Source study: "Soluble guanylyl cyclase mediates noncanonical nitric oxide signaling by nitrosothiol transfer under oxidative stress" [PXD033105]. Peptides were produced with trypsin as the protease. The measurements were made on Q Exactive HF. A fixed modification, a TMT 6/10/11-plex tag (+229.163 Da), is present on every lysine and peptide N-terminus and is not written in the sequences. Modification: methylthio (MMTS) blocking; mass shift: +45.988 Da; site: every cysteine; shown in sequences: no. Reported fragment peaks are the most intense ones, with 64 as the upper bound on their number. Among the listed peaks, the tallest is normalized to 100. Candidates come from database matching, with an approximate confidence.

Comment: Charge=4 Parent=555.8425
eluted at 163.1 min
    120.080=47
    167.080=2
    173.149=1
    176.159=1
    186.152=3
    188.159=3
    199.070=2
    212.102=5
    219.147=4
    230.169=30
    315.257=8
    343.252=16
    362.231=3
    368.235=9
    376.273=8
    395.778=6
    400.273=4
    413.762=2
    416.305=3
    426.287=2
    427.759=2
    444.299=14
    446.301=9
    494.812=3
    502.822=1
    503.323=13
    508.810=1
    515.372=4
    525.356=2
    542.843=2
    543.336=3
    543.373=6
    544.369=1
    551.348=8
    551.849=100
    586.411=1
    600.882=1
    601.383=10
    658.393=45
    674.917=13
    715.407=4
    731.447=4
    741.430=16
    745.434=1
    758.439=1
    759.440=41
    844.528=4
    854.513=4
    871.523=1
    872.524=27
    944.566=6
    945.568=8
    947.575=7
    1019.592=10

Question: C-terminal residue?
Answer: Residue: lysine (K).

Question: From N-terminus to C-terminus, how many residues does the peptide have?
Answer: Length: 14 residues.

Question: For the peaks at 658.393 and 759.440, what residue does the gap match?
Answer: That is a gap of 101.047, so it matches threonine (T) (residue mass 101.048).

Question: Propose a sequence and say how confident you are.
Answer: LTVDTIFVPNTGKK [very strong, 99%]

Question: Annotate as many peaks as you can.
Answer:
- 376.273: y1
- 395.778: y3 2+
- 446.301: y4 2+
- 503.323: y5 2+
- 551.849: y6 2+
- 368.235: y6 3+
- 601.383: y7 2+
- 674.917: y8 2+
- 343.252: b1
- 444.299: b2
- 658.393: b4
- 759.440: b5
- 872.524: b6
- 1019.592: b7
- 494.812: y5-NH3 2+
- 542.843: y6-H2O 2+
- 543.336: y6-NH3 2+
- 426.287: b2-H2O
- 525.356: b3-H2O
- 741.430: b5-H2O
- 854.513: b6-H2O
- 315.257: a1
- 416.305: a2
- 515.372: a3
- 731.447: a5
- 844.528: a6
- 212.102: int. PN
- 120.080: immonium F
- 230.169: intact tag

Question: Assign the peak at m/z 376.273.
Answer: Identity of m/z 376.273: y1 - the last residue (K), charge 1+.

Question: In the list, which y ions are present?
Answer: y1, y3, y4, y5, y6, y7 and y8.